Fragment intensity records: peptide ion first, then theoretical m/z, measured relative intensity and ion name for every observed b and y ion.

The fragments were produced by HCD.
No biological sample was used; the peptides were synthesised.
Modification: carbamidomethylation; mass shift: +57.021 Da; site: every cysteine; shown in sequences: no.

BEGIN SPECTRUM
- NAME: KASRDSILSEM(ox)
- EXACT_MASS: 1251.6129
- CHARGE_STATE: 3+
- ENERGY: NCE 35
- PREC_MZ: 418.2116
166.053, 1000 "y1"
436.253, 158 "b8++"
379.711, 156 "b7++"
758.416, 140 "b7"
479.769, 123 "b9++"
200.139, 84 "b2"
645.331, 55 "b6"
323.169, 43 "b6++"
544.291, 41 "b10++"
871.500, 38 "b8"
558.299, 32 "b5"
382.128, 31 "y3"
END SPECTRUM

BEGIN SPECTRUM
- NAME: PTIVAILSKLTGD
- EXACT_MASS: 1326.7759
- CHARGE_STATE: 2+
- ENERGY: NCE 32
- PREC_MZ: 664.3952
199.108, 1000 "b2"
312.192, 858 "b3"
411.260, 323 "b4"
482.297, 292 "b5"
620.325, 265 "y6"
917.530, 229 "y9"
733.409, 213 "y7"
533.293, 172 "y5"
846.493, 147 "y8"
1016.599, 139 "y10"
292.114, 129 "y3"
595.381, 106 "b6"
191.066, 105 "y2"
1129.683, 56 "y11"
405.198, 51 "y4"
134.045, 47 "y1"
708.465, 34 "b7"
1230.730, 29 "y12"
1036.677, 21 "b10"
795.497, 17 "b8"
923.592, 13 "b9"
569.366, 11 "b11++"
518.842, 9 "b10++"
1137.724, 5 "b11"
597.876, 4 "b12++"
423.750, 4 "y8++"
462.300, 2 "b9++"
459.269, 2 "y9++"
END SPECTRUM

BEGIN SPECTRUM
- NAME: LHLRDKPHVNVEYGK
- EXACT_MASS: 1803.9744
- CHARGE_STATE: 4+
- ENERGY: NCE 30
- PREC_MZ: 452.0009
564.637, 1000 "y14+++"
518.951, 659 "y13+++"
499.288, 300 "b8++"
719.899, 252 "b12++"
366.217, 226 "b9+++"
251.150, 199 "b2"
709.352, 199 "y6"
367.198, 190 "y3"
147.113, 163 "y1"
595.309, 158 "y5"
204.134, 151 "y2"
496.240, 151 "y4"
585.817, 149 "y10++"
605.844, 127 "b10++"
655.378, 118 "b11++"
404.232, 117 "b10+++"
480.269, 114 "b12+++"
437.254, 78 "b11+++"
333.195, 77 "b8+++"
548.822, 42 "b9++"
481.256, 42 "y12+++"
521.769, 36 "y9++"
404.714, 32 "y7++"
382.232, 32 "b6++"
318.185, 31 "b5++"
END SPECTRUM

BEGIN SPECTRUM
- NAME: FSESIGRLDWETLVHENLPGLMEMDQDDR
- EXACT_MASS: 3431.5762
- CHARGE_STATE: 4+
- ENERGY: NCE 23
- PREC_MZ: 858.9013
1064.029, 1000 "b18++"
1141.066, 819 "b20++"
779.299, 767 "y6"
908.341, 765 "y7"
1197.608, 740 "b21++"
648.258, 697 "y5"
1039.382, 377 "y8"
653.774, 294 "y11++"
1007.487, 264 "b17++"
533.231, 217 "y4"
520.195, 194 "y8++"
1327.650, 183 "b23++"
1263.128, 177 "b22++"
290.146, 142 "y2"
405.173, 114 "y3"
390.153, 102 "y6++"
175.119, 100 "y1"
950.465, 74 "b16++"
1209.487, 73 "y10"
1306.540, 72 "y11"
761.046, 62 "b20+++"
454.674, 58 "y7++"
671.994, 51 "b17+++"
709.688, 50 "b18+++"
742.039, 48 "b19+++"
1005.500, 46 "b9"
1066.833, 44 "y27+++"
324.633, 44 "y5++"
235.108, 40 "b2"
1633.822, 39 "b14"
885.944, 38 "b15++"
1191.579, 34 "b10"
1112.555, 28 "b19++"
817.415, 24 "b14++"
503.254, 24 "b9++"
994.808, 23 "y25+++"
957.113, 23 "y24+++"
1152.466, 21 "y9"
364.150, 20 "b3"
1095.843, 19 "y28+++"
660.815, 18 "b11++"
767.880, 18 "b13++"
576.737, 17 "y9++"
1320.622, 16 "b11"
890.473, 16 "b8"
451.182, 13 "b4"
END SPECTRUM

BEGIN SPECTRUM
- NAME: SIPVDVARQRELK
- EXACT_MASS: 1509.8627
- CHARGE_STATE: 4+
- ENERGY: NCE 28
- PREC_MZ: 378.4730
545.341, 1000 "y4"
557.820, 818 "y9++"
437.589, 815 "y11+++"
607.354, 708 "y10++"
147.113, 356 "y1"
500.307, 194 "y8++"
201.123, 163 "b2"
415.254, 151 "y6++"
260.197, 96 "y2"
372.216, 58 "y9+++"
405.239, 44 "y10+++"
673.399, 43 "y5"
337.203, 24 "y5++"
END SPECTRUM